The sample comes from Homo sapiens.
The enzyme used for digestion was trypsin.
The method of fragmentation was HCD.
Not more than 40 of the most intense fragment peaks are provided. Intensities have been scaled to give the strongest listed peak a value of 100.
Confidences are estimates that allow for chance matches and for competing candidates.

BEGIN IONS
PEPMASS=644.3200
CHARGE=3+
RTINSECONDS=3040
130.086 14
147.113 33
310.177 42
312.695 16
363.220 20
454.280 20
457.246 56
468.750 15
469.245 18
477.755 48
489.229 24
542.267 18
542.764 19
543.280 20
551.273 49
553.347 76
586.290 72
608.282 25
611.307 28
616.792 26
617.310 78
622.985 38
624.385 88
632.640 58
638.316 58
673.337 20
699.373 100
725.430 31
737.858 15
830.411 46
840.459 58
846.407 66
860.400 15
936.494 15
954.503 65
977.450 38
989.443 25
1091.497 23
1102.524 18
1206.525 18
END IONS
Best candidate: RPLSVATDNMM[+15.9949]LEFYK (tentative, 55%); alternatively RPLSVATDNM[+15.9949]MLEFYK (tentative, 40%)
Positional isomers that this scan does not fully resolve.
Source protein: Rho GTPase-activating protein 44 (ARHGAP44, Q17R89)
Species: Homo sapiens
Fragment matches (best match): 130.086: y1-NH3; 147.113: y1; 310.177: y2; 312.695: b6^2+; 363.220: b7^2+; 454.280: b4; 457.246: y3; 468.750: b9-H2O^2+; 469.245: b9-NH3^2+; 477.755: b9^2+; 489.229: y7^2+; 543.280: b10^2+; 553.347: b5; 586.290: y4; 608.282: b11-NH3^2+; 616.792: b11^2+; 622.985: precursor-CH4SO^3+; 624.385: b6; 638.316: precursor-H2O^3+; 673.337: b12^2+; 699.373: y5; 725.430: b7; 737.858: b13^2+; 840.459: b8; 846.407: y6; 936.494: b9-H2O; 954.503: b9; 977.450: y7; 1091.497: y8; 1206.525: y9